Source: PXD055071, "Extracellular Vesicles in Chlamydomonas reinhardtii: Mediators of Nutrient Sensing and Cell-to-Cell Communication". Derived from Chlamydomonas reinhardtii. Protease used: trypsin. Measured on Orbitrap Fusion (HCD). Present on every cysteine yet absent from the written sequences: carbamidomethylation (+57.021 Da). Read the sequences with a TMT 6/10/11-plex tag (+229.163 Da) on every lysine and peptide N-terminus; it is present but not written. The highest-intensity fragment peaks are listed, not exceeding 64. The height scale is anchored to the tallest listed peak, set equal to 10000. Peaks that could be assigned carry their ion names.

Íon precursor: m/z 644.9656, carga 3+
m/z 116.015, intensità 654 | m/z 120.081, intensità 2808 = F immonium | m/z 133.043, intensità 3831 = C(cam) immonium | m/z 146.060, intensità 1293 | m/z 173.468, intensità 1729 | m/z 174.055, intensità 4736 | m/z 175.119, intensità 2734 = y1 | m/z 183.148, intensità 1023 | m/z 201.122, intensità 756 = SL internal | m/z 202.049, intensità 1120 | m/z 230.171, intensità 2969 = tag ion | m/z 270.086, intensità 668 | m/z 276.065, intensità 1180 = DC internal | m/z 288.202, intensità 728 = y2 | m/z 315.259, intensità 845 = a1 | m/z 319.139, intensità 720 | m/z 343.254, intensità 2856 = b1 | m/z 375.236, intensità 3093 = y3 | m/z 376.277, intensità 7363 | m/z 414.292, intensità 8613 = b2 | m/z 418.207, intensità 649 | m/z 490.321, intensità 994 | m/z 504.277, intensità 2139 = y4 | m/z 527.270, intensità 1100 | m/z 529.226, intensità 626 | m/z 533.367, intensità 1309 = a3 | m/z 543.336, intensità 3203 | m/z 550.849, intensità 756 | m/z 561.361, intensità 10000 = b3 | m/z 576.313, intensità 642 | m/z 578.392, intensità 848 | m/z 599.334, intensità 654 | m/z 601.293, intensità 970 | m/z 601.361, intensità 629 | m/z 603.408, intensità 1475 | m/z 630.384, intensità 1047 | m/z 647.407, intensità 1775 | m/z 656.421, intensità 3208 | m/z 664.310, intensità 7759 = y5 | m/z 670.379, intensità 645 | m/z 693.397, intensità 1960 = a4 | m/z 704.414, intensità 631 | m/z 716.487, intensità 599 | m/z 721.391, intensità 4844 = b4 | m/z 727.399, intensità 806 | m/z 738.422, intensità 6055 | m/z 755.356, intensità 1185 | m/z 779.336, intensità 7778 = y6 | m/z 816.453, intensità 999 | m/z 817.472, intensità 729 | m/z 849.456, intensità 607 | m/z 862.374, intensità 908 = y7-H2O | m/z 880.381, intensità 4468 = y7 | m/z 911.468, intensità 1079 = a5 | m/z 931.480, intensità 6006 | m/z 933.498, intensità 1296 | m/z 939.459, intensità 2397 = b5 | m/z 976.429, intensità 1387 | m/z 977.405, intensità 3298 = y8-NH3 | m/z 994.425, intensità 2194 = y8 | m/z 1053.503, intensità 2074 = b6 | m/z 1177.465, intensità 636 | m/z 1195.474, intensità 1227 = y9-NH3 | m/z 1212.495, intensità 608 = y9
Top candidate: IAFCW[+31.9898]NTDCESLR
Confidence in the match: 0.90
Lower-ranked matches: none in contention
Molecular formula: C79[13C]4H126N21[15N]O27S2
Mass error: +2.1 ppm
Share of listed intensity explained: 59%
Cleavages seen: 12 of 12
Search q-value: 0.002
Measured neutral mass: 1931.875 Da